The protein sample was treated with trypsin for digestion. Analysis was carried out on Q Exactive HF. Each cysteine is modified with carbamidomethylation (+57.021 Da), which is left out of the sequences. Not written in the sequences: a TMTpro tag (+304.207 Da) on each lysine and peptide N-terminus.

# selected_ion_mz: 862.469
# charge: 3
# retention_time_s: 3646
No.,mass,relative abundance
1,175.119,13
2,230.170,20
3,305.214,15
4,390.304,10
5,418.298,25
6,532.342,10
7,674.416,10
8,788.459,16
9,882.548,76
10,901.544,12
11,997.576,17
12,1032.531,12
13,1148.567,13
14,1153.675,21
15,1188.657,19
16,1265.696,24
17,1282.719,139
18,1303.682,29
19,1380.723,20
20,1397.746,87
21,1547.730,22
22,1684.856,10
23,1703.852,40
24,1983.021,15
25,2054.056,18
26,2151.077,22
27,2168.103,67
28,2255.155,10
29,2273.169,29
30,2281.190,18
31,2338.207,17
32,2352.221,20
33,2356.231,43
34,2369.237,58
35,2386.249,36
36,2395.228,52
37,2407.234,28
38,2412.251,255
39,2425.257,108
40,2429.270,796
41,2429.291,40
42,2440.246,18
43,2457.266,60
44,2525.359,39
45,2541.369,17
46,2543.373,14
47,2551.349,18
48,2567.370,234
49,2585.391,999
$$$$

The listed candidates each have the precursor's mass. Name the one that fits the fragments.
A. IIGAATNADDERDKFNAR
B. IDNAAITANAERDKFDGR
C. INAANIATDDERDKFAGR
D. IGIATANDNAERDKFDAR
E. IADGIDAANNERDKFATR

Answer: C

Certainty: near certain
Peak identities: 175.119 is y1 +R, 882.548 is y5, 997.576 is y6 +D, 1153.675 is y7 +R, 1282.719 is y8 +E, 1397.746 is y9 +D, 1684.856 is y12 +ATD, 1983.021 is y15 +ANI, 2054.056 is y16 +A, 2168.103 is y17 +N, 418.298 is b1 +I, 532.342 is b2 +N, 674.416 is b4 +AA, 788.459 is b5 +N, 901.544 is b6 +I, 1188.657 is b9 +ATD, 1303.682 is b10 +D, 1703.852 is b13 +ERD, 1265.696 is y8-NH3, 1380.723 is y9-NH3, 2151.077 is y17-NH3, 390.304 is a1, 2585.391 is prec, 305.214 is tag ion